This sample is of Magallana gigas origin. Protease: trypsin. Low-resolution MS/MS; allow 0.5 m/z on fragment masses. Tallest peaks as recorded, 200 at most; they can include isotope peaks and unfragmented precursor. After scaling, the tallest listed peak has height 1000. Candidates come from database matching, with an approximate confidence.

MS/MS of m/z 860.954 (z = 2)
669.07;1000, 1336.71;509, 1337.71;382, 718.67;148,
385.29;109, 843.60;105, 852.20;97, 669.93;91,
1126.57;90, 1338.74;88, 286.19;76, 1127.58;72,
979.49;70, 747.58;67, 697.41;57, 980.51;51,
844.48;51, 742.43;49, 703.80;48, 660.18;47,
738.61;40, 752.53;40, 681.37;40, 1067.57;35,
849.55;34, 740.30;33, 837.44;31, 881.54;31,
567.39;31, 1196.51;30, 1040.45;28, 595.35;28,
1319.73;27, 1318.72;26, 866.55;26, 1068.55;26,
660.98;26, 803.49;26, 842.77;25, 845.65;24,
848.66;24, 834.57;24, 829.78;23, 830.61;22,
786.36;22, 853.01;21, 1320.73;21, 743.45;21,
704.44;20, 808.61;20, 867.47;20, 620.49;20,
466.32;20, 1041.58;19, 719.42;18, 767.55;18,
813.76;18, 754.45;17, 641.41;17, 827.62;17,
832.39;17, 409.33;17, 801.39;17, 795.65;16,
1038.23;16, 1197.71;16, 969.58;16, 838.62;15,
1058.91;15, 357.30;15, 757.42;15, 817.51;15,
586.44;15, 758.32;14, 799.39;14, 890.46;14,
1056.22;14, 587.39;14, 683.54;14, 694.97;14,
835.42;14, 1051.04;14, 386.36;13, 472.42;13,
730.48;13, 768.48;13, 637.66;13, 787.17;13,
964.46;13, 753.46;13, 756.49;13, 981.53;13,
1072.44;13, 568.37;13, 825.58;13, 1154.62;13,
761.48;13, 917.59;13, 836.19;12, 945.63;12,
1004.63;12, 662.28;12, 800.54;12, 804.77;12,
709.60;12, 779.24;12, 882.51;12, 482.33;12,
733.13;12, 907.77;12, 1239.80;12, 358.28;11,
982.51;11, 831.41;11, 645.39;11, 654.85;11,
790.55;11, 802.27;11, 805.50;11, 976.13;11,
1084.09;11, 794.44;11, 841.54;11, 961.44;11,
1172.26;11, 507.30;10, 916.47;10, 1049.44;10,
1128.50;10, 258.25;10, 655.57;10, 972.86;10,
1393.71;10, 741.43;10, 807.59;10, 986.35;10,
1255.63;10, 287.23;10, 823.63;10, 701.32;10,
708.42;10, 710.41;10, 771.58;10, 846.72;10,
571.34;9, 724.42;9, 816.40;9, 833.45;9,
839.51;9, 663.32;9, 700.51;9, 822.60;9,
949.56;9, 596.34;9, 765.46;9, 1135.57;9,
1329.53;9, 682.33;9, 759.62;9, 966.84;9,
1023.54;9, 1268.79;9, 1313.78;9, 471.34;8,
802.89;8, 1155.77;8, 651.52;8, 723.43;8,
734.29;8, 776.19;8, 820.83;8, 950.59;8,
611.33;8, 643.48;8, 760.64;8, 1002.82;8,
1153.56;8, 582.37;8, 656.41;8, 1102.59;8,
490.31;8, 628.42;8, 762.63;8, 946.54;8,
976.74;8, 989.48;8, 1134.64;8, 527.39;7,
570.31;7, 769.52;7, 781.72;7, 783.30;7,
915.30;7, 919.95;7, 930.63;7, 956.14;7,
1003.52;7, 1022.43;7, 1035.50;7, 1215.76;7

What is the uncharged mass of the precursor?
Evaluating 2 × (m/z − 1.00728) gives 1719.893 Da.

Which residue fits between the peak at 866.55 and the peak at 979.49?
It works out to 112.94, which fits leucine or isoleucine (L/I) (residue mass 113.08).

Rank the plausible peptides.
DGLVPIFINANTGSFR (near certain, 99%)

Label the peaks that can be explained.
  286.19 b3
  385.29 b4
  386.36 b4 iso1
  595.35 b6
  596.34 b6 iso1
  669.07 y12++
  681.37 y6
  682.33 y6 iso1
  718.67 y13++
  742.43 b7
  743.45 b7 iso1
  752.53 y7
  753.46 y7 iso1
  803.49 y15++
  837.44 b8-H2O
  838.62 b8-H2O iso1
  852.20 prec-H2O++
  866.55 y8
  979.49 y9
  980.51 y9 iso1
  1126.57 y10
  1127.58 y10 iso1
  1318.72 y12-H2O
  1319.73 y12-NH3
  1320.73 y12-NH3 iso1
  1336.71 y12
  1337.71 y12 iso1

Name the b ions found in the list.
b3, b4, b6 and b7.

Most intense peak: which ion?
Ion y12++ is the peak at m/z 669.07: the last 12 residues (PIFINANTGSFR), charge 2+.

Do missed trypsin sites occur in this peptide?
Count: 0.

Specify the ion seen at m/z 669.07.
m/z 669.07 corresponds to y12++, i.e. the last 12 residues (PIFINANTGSFR), charge 2+.